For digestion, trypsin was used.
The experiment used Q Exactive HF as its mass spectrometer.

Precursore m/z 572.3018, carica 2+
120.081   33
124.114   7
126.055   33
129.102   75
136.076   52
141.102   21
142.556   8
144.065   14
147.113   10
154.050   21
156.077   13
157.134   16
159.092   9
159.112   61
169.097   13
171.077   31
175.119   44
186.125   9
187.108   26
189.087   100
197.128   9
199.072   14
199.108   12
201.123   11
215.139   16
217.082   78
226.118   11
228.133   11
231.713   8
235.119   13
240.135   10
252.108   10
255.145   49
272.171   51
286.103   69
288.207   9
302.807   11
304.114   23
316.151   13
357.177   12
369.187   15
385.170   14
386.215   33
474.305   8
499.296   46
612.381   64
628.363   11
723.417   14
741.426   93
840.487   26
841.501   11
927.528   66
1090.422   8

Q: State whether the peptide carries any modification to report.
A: Modifications to report: none.

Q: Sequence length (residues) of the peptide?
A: Peptide length = 10 residues.

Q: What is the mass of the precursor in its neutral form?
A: The calculation (m/z − 1.00728) × 2 returns 1142.589 Da.

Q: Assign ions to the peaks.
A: [(175.119, "y1+"), (272.171, "y2+"), (386.215, "y3+"), (499.296, "y4+"), (612.381, "y5+"), (741.426, "y6+"), (840.487, "y7+"), (927.528, "y8+"), (217.082, "b2+"), (304.114, "b3+"), (255.145, "y2-NH3+"), (369.187, "y3-NH3+"), (723.417, "y6-H2O+"), (199.072, "b2-H2O+"), (286.103, "b3-H2O+"), (385.170, "b4-H2O+"), (189.087, "a2+"), (159.112, "int(SV-CO)"), (169.097, "int(SV-H2O)"), (187.108, "int(SV)"), (228.133, "int(LN)"), (316.151, "int(ESV)")]

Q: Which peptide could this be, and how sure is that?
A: SESVELLNPR
ID confidence: 99%

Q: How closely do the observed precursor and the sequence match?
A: Calculation gives m/z 572.3039, hence an error of -3.6 ppm.

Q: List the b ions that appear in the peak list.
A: b2 and b3.

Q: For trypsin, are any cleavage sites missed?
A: It has none.